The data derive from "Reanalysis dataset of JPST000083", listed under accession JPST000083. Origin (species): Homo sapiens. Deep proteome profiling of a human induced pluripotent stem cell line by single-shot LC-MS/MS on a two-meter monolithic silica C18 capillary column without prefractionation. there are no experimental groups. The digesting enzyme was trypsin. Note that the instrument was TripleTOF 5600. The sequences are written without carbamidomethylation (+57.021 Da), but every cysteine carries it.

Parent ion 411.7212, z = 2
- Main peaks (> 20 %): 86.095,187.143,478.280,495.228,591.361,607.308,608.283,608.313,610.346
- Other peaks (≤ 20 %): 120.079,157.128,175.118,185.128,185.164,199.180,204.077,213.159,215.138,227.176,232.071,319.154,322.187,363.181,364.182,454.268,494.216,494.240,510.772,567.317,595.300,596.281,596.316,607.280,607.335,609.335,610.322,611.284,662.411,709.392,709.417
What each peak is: y1 +R = 175.12 | y2 +F = 322.19 | y4 +GV = 478.28 | y5 +L = 591.36 | y6 +A = 662.41 | b2 +CA = 232.07 | a2 = 204.08 | immonium L/I = 86.10 | immonium F = 120.08
Peptide matches: {"CALGVFR": "very likely"}
PTMs: only the fixed ones; Calculated monoisotopic mass: 821.4218 Da; Mass error: +7.4 ppm; Matched intensity: 22%; Backbone bonds with an ion: 5 of 6; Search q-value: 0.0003; Protein: 26S proteasome non-ATPase regulatory subunit 2 (PSMD2, Q13200); Location: 251-257; Precursor neutral mass: 821.428 Da